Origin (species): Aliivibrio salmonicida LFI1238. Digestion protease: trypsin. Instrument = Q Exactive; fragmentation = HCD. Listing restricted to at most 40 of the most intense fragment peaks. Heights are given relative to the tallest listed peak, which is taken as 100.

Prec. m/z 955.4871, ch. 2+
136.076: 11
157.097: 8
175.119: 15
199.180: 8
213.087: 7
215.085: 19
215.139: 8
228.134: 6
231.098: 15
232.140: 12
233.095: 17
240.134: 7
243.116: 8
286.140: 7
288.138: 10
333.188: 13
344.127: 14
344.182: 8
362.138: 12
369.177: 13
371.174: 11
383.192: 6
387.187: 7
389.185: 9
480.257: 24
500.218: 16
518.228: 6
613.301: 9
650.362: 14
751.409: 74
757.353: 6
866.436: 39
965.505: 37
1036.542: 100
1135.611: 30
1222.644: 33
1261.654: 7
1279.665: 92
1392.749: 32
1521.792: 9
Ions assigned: {"y1 +R": 175.119, "y2 +G": 232.140, "y3 +T": 333.188, "y4 +F": 480.257, "y6 +GI": 650.362, "y7 +T": 751.409, "y8 +D": 866.436, "y9 +V": 965.505, "y10 +A": 1036.542, "y11 +V": 1135.611, "y12 +S": 1222.644, "y13 +G": 1279.665, "y14 +L": 1392.749, "y15 +E": 1521.792, "b2 +GV": 157.097, "b3 +M": 288.138, "b4 +T": 389.185, "b5 +E": 518.228, "y13-H2O": 1261.654, "b4-H2O": 371.174, "b5-H2O": 500.218, "b6-H2O": 613.301, "b8-H2O": 757.353, "internal-TE-H2O": 213.087, "internal-MT-H2O": 215.085, "internal-TE": 231.098, "internal-MT": 233.095, "internal-AVD": 286.140, "internal-MTE-H2O": 344.127, "internal-TEL": 344.182, "internal-MTE": 362.138, "internal-ELGS": 387.187}
Leading candidate: GVMTELGSVAVDTGIFTGR
Confidence: very strong
Modified residues: none | Molecular formula: C82H136N22O28S | Error: -1.0 ppm | Matched intensity: 91% | Cleavages seen: 16 of 18 | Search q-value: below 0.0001 | Species: Aliivibrio salmonicida | Order not shown by the fragments: G1-V2, G14-I15